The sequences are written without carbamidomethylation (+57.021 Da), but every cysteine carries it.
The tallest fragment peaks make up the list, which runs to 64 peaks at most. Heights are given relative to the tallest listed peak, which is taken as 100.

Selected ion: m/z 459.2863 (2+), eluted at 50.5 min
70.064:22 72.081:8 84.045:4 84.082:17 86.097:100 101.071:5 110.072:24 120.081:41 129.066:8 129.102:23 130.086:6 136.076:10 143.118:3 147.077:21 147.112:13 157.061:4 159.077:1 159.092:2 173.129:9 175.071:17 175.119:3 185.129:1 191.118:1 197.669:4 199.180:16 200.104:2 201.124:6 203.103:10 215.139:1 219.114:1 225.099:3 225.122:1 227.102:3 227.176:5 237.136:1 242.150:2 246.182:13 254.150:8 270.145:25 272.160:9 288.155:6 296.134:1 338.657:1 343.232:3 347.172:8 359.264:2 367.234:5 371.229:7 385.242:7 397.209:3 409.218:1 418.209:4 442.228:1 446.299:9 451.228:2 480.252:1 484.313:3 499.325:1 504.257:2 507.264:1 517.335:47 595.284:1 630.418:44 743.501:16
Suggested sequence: SSLIASLVK
Estimated probability: 0.99
Close rivals: nothing close
Monoisotopic mass: 916.5593 Da; Precursor error: -1.4 ppm; Cleavages seen: 7 of 8; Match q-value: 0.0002; Precursor neutral mass: 916.558 Da; Residues the ladder does not order: none
Assignments: 72.081 [immonium V], 84.082 [immonium K-NH3], 86.097 [immonium L/I], 129.102 [y1-H2O], 130.086 [y1-NH3], 147.077 [a2], 147.112 [y1], 157.061 [b2-H2O], 159.077 [internal AS], 173.129 [internal SL-CO], 175.071 [b2], 185.129 [internal IA], 199.180 [internal LI-CO], 201.124 [internal SL], 215.139 [y4-NH3(2+)], 227.176 [internal LI], 246.182 [y2], 254.150 [internal IAS-H2O], 270.145 [b3-H2O], 272.160 [internal IAS], 288.155 [b3], 359.264 [y3], 371.229 [internal ASLV], 385.242 [internal SLIA], 446.299 [y4], 499.325 [y5-H2O], 517.335 [y5], 630.418 [y6], 743.501 [y7]

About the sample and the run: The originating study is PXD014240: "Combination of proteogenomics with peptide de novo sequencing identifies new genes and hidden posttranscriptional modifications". The sample was taken from Sordaria macrospora. Sample details: strain: R19027 (wild type); genotype: wild type; genome: PRJNA391581; material: mycelium; time: 7 days; medium: BMM liquid medium; method: trypsin digestion, pH 8. Proteins were cut into peptides with trypsin.